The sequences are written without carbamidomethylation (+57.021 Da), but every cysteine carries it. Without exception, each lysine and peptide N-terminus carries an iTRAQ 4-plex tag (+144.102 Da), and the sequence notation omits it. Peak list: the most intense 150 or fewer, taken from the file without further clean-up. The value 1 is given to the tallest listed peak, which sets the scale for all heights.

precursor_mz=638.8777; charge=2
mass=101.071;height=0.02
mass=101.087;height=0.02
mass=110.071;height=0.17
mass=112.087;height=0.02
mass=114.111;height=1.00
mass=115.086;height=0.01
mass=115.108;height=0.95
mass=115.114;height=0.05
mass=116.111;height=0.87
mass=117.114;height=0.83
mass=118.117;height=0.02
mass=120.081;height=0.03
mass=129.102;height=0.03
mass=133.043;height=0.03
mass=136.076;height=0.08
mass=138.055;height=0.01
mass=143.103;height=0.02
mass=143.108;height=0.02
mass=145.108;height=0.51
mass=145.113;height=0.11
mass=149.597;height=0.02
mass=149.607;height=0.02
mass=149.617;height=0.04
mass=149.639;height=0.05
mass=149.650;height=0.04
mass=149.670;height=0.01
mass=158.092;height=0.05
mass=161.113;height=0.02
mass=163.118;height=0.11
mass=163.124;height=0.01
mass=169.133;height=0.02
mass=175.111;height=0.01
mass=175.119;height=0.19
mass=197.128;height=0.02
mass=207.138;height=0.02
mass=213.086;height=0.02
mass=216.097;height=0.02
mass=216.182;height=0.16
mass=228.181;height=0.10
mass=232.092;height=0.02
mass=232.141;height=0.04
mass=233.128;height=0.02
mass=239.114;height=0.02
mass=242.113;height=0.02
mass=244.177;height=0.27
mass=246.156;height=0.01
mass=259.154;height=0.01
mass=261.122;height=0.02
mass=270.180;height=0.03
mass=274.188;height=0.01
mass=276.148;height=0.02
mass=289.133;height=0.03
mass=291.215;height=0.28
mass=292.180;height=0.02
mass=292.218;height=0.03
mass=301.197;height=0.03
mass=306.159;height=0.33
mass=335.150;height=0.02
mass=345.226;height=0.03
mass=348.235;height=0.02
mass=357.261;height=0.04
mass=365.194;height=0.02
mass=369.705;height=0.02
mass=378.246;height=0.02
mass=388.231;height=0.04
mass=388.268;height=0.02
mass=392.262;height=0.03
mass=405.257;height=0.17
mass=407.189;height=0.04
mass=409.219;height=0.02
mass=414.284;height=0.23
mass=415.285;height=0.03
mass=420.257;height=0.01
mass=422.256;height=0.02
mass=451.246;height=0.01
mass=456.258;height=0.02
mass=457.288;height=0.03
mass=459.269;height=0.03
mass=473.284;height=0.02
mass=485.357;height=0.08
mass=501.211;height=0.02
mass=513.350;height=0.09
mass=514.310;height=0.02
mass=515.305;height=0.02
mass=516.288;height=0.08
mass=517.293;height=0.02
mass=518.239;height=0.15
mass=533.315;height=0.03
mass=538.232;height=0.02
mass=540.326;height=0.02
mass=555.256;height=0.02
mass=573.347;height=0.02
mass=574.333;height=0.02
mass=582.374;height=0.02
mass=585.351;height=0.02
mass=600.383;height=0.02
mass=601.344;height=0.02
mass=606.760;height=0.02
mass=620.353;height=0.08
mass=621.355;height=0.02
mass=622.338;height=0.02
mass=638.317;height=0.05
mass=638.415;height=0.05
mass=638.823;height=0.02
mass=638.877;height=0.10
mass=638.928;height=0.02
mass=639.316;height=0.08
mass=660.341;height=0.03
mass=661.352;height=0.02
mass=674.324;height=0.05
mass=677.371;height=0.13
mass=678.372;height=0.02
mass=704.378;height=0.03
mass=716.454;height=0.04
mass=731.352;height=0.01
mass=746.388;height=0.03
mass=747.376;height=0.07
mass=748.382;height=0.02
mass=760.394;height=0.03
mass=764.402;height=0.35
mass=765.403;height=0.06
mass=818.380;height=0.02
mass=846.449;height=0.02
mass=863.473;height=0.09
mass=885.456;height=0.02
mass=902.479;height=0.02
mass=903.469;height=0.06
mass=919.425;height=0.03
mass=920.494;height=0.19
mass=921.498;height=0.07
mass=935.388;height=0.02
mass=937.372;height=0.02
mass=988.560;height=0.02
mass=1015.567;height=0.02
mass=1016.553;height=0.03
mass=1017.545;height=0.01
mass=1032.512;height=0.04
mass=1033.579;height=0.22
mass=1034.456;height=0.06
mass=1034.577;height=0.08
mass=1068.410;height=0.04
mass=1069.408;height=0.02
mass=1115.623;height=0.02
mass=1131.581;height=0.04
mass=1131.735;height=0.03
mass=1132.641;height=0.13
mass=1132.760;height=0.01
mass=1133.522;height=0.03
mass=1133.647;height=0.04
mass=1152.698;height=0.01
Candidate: VLGVSGSQNK, probability 0.99
Chemical formula: C49[13C]6H97N15[15N]2O17 | Monoisotopic mass: 1275.7390 Da | Share of listed intensity explained: 68% | Backbone bonds with an ion: 9 of 9 | Protein: Cytosolic phospholipase A2 (Pla2g4a, P47713) | Protein positions: 404-413 | Order not fixed by the main ion series: none
What each peak is: reporter ion 114.111 | reporter ion 115.108 | reporter ion 116.111 | reporter ion 117.114 | tag ion 145.108 | y(6) 764.402 | y(1) 291.215 | b(1) 244.177 | b(3) 414.284 | y(9) 1033.579 | y(8) 920.494 | y(2) 405.257 | a(1) 216.182 | y(5) 677.371 | p 2+ 638.877 | y(7) 863.473 | b(4) 513.350 | y(3)-NH3 516.288 | y(4) 620.353 | y(9) isotope 1034.577 | a(4) 485.357 | y(6)-NH3 747.376 | y(8) isotope 921.498 | y(8)-NH3 903.469 | y(6) isotope 765.403 | reporter ion 115.114 | y(2)-NH3 388.231 | b(2) 357.261 | y(9)-NH3 1016.553 | y(3) 533.315 | y(6)-H2O 746.388 | b(3) isotope 415.285 | internal LGV 270.180 | y(1) isotope 292.218 | y(5)-NH3 660.341 | reporter ion isotope 118.117 | y(8)-H2O 902.479 | y(9)-H2O 1015.567 | y(3)-NH3 isotope 517.293 | b(5)-H2O 582.374 | y(5) isotope 678.372 | y(7)-NH3 846.449 | internal SQ 216.097 | immonium Q 101.071 | b(5) 600.383 | y(4) isotope 621.355 | y(6)-NH3 isotope 748.382 | y(3)-H2O 515.305 | internal SGS 232.092 | y(1)-NH3 274.188

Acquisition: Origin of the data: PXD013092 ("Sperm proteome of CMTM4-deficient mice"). The sample analysed here came from Mus musculus. Sample details: material: sperm; itraq mix: Cmtm4 knockout and wild type. Proteolytic enzyme: trypsin. Instrument used: Q Exactive.